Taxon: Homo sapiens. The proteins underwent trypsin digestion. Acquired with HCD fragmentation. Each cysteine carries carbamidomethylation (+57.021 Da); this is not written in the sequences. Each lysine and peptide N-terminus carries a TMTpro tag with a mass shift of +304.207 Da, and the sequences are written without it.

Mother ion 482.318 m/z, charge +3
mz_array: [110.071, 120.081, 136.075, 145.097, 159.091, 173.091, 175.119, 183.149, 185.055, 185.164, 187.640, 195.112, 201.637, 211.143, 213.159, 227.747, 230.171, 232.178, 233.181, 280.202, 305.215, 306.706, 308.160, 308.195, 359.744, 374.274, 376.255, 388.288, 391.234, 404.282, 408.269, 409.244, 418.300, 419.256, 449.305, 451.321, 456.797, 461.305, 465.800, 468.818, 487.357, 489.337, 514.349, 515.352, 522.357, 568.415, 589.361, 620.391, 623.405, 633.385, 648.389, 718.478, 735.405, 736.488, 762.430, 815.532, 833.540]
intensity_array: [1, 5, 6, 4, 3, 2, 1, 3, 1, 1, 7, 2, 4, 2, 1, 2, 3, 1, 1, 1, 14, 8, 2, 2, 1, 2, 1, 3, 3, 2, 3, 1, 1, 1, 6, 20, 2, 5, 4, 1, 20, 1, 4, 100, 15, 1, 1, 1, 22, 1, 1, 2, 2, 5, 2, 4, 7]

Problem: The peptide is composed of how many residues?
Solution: It has 8 residues.

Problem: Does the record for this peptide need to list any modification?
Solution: No modifications to list.

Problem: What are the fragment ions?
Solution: 451.321 y1 +K, 522.357 y2 +A, 623.405 y3 +T, 736.488 y4 +L, 833.540 y5 +P, 465.800 y6 2+ +P, 515.352 b2 +PL, 718.478 y4-H2O, 359.744 y4-H2O 2+, 815.532 y5-H2O, 408.269 y5-H2O 2+, 456.797 y6-H2O 2+, 374.274 a1, 487.357 a2, 145.097 internal TA-CO, 173.091 internal TA, 183.149 internal LP-CO, 195.112 internal PP, 211.143 internal LP, 308.195 internal LPP, 409.244 internal PPLT, 305.215 tag ion

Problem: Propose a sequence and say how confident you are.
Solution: PLPPLTAK (0.99)

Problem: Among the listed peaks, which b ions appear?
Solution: b2.

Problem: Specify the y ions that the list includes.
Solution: y1, y2, y3, y4, y5 and y6.